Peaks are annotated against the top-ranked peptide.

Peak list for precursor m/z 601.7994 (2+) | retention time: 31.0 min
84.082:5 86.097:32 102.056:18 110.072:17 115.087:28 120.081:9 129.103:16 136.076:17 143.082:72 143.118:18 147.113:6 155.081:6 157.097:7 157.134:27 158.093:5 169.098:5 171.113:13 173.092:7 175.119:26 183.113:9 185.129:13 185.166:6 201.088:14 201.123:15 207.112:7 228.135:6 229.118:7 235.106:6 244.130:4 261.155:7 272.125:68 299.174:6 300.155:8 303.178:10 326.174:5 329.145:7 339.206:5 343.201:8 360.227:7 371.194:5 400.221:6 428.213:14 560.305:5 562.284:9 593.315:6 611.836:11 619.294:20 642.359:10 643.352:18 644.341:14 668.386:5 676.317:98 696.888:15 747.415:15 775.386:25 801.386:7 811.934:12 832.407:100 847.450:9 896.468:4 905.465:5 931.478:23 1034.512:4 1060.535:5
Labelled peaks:
ion	m/z
imm E	102.056
a2	115.087
internal-VG-CO	129.103
b2	143.082
internal-VG	157.097
y1-NH3	158.093
internal-AE-CO	173.092
y1	175.119
internal-AE	201.088
internal-EV-CO	201.123
internal-EV	229.118
a3	244.130
b3	272.125
internal-AEV	300.155
a4	343.201
b4	371.194
a5	400.221
b5	428.213
y6	619.294
y7	676.317
y8	775.386
y9	832.407
y10	931.478
Best match: AAEVGVGGGGWSR
Conf.: 0.99
Monoisotopic mass: 1201.5840 Da; Precursor error: +0.2 ppm; Intensity explained: 60%; Cleavages seen: 7 of 12; Source protein: Alcohol dehydrogenase, zinc-dependent (FRAAL3758, Q0RJB1); Location: 141-153; Measured neutral mass: 1201.584 Da

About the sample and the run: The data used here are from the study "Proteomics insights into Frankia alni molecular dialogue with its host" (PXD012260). Taxon: Frankia alni ACN14a. Sample conditions: strain: ACN14a. Protein cleavage by trypsin. The spectra were recorded on Q Exactive.